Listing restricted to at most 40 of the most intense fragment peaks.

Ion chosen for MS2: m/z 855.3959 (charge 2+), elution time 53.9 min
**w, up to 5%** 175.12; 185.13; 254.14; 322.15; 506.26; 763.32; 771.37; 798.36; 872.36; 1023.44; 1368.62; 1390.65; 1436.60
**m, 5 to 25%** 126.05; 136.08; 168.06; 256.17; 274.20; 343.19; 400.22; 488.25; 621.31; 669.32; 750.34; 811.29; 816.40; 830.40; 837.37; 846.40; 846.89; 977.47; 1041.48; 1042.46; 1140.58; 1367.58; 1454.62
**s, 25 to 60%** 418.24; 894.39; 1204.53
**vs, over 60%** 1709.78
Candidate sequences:
#1 ALASYYFGSEEAM(ox)VR: 99%
Precursor error: +0.3 ppm
Bonds covered: 11 of 14
Measured neutral mass: 1708.777 Da
Order not shown by the fragments: A1-L2, E11-M13
Assignments: Y immonium at 136.08; y1 at 175.12; b2 at 185.13; b3 at 256.17; b4 at 343.19; b5-H2O at 488.25; b5 at 506.26; y5 at 621.31; b6 at 669.32; y6 at 750.34; b7 at 816.40; y8-CH4SO at 830.40; y7 at 837.37; p-H2O^2+ at 846.40; p-NH3^2+ at 846.89; y8 at 894.39; y9-CH4SO at 977.47; y9-H2O at 1023.44; y9 at 1041.48; y10 at 1204.53; y11 at 1367.58; b13 at 1436.60; y12 at 1454.62; p at 1709.78

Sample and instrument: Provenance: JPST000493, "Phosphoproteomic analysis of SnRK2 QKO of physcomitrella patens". Sample details: organism: Physcomitrella patens. Digestion enzyme: trypsin. Analysis was carried out on TripleTOF 5600.